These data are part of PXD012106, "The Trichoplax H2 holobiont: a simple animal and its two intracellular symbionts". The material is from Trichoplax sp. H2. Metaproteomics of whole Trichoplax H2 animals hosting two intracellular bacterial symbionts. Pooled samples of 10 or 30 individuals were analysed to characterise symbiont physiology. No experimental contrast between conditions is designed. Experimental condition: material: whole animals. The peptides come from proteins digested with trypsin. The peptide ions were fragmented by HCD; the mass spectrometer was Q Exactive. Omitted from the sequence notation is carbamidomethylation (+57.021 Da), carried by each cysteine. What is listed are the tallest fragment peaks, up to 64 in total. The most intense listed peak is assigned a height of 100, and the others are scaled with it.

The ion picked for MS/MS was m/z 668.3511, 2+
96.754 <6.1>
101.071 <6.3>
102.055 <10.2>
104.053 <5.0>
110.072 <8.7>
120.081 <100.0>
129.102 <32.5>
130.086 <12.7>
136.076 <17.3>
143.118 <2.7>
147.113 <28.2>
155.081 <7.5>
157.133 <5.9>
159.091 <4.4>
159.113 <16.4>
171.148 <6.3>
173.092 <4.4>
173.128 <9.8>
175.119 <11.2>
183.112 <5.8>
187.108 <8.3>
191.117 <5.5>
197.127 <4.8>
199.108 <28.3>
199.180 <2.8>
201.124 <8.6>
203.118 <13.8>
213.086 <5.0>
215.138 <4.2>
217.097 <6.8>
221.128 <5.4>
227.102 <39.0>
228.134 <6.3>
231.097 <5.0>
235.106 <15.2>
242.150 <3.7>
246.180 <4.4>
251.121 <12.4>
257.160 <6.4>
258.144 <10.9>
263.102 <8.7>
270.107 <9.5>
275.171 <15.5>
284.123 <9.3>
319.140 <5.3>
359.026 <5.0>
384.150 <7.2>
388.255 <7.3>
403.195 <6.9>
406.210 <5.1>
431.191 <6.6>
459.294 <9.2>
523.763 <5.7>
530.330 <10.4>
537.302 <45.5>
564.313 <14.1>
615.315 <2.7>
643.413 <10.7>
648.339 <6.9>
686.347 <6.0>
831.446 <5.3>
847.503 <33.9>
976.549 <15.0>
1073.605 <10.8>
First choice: FDPEGFLAAIQK
Certainty: 0.99
Competing matches: none in contention
Modified residues: none
Theoretical neutral mass: 1334.6871 Da
Error: +0.4 ppm
Explained intensity: 64%
Bonds covered: 9 of 11
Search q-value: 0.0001
Protein: 4-coumarate--CoA ligase (TRIADDRAFT_37979, B3S1W0)
Protein positions: 205-216
Neutral mass: 1334.688 Da
Explained peaks: immonium Q 101.071 | immonium E 102.055 | immonium F 120.081 | y1-18 129.102 | y1-17 130.086 | y1 147.113 | internal PE-28 199.108 | internal DP 213.086 | internal PE 227.102 | a2 235.106 | internal IQ 242.150 | y2-18 257.160 | y2-17 258.144 | b2 263.102 | y2 275.171 | internal PEG 284.123 | y3 388.255 | internal PEGF 431.191 | y4 459.294 | y5 530.330 | y10^2+ 537.302 | internal PEGFLA 615.315 | y6 643.413 | y8 847.503 | y9 976.549 | y10 1073.605